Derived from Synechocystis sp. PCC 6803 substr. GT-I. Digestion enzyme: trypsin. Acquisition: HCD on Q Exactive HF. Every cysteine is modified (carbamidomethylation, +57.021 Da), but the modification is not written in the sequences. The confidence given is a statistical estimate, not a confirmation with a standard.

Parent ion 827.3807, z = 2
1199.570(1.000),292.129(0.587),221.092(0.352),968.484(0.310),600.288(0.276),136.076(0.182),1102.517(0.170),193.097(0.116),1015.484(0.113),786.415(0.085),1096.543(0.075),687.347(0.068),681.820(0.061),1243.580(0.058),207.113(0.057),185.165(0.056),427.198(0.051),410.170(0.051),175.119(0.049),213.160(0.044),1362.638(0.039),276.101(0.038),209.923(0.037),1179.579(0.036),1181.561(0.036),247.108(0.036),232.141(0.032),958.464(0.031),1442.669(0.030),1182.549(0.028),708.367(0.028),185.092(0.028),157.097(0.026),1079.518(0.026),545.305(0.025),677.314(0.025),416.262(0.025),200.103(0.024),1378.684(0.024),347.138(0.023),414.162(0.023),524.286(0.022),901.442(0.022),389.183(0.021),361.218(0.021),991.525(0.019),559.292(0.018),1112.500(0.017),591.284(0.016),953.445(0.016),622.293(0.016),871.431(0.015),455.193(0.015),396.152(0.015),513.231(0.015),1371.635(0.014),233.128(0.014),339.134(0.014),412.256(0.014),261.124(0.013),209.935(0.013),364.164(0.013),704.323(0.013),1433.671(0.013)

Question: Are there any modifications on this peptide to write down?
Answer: No, none.

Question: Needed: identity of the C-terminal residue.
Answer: Arginine (R)

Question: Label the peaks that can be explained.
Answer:
175.12 y1
361.22 y3
524.29 y4
687.35 y5
786.42 y6
901.44 y7
958.46 y8
1015.48 y9
1102.52 y10
1199.57 y11
600.29 y11^2
1362.64 y12
681.82 y12^2
1433.67 y13
221.09 b2
292.13 b3
455.19 b4
1181.56 y11-H2O
1182.55 y11-NH3
591.28 y11-H2O^2
193.10 a2
427.20 a4
157.10 int PS-CO
185.09 int PS
233.13 int YP-CO
261.12 int YP
414.16 int PSGGD
513.23 int VYYS
136.08 imm Y

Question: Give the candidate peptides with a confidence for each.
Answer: GYAYPSGGDVYYSVR - very strong
Probably co-isolated: LVAQM[+15.9949]QPYYEALGR, 2+, precursor 827.92. Ions: b2 213.16, y2 232.14, b4 412.26, y4 416.26, y5 545.31, b5 559.29, y6 708.37, y7 871.43, y8 968.48, y9 1096.54, y10 1243.58, y11 1371.64, y12 1442.67